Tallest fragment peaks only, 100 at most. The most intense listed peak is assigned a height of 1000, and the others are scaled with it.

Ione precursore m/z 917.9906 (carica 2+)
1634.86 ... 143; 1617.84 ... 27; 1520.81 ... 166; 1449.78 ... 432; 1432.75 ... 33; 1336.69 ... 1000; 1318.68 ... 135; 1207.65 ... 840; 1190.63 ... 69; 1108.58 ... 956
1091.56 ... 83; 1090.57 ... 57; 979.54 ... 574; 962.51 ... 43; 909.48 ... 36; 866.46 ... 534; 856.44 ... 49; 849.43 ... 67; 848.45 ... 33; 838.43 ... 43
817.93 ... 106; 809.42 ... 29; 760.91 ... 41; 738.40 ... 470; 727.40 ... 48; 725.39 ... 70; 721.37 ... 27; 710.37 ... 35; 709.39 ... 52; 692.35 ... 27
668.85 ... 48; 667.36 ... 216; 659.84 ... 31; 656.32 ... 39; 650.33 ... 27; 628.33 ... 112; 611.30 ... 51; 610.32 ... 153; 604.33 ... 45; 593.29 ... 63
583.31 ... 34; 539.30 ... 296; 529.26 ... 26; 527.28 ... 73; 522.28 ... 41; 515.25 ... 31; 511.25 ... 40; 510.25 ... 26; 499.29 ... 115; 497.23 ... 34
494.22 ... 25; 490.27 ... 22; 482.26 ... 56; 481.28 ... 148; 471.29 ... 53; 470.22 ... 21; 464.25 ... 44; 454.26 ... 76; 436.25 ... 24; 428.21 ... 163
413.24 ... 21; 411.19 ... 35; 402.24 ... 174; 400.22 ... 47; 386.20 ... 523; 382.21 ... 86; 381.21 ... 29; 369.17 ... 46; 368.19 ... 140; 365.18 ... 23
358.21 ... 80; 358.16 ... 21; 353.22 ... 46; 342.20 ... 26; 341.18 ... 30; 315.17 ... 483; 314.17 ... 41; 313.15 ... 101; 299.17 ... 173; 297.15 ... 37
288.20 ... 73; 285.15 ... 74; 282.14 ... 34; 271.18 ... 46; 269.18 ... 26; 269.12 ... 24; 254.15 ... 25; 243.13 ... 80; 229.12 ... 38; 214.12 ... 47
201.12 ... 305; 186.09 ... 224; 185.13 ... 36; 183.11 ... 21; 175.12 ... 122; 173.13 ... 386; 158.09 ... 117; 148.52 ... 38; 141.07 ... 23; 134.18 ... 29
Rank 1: TVNALEVELQAQHNLR, probability 99%
Modified residues: none | Precursor error: -1.7 ppm | Share of listed intensity explained: 90% | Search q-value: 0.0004
Fragment annotation: y1 +R = 175.12, y2 +L = 288.20, y3 +N = 402.24, y4 +H = 539.30, y5 +Q = 667.36, y6 +A = 738.40, y7 +Q = 866.46, y8 +L = 979.54, y8++ = 490.27, y9 +E = 1108.58, y10 +V = 1207.65, y10++ = 604.33, y11 +E = 1336.69, y11++ = 668.85, y12 +L = 1449.78, y12++ = 725.39, y13 +A = 1520.81, y13++ = 760.91, y14 +N = 1634.86, y14++ = 817.93, b2 +TV = 201.12, b3 +N = 315.17, b4 +A = 386.20, b5 +L = 499.29, b6 +E = 628.33, b7 +V = 727.40, b8 +E = 856.44, y1-NH3 = 158.09, y2-NH3 = 271.18, y4-NH3 = 522.28, y5-NH3 = 650.33, y6-NH3 = 721.37, y7-NH3 = 849.43, y8-NH3 = 962.51, y9-H2O = 1090.57, y9-NH3 = 1091.56, y10-NH3 = 1190.63, y11-H2O = 1318.68, y11-H2O++ = 659.84, y12-NH3 = 1432.75, y14-NH3 = 1617.84, y14-NH3++ = 809.42, b2-H2O = 183.11, b3-H2O = 297.15, b4-H2O = 368.19, b4-NH3 = 369.17, b5-H2O = 481.28, b5-NH3 = 482.26, b6-H2O = 610.32, b6-NH3 = 611.30, b7-H2O = 709.39, b7-NH3 = 710.37, b8-H2O = 838.43, a2 = 173.13, a4 = 358.21, a5 = 471.29, precursor-NH3++ = 909.48, internal-AL = 185.13, internal-NA = 186.09, internal-VN = 214.12, internal-EV = 229.12, internal-LE = 243.13, internal-VNA = 285.15, internal-NAL = 299.17, internal-ALE = 314.17, internal-LEV = 342.20, internal-EVE = 358.16, internal-ALEV = 413.24, internal-NALE = 428.21

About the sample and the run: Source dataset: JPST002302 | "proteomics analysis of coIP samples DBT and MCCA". Material from Mus musculus was analysed. Conditions of this sample: genotype: wild type; treatment: anti-MCCA antibody pull-down. Digest: trypsin. Mass spectrometer: Q Exactive. Fragmentation method: HCD.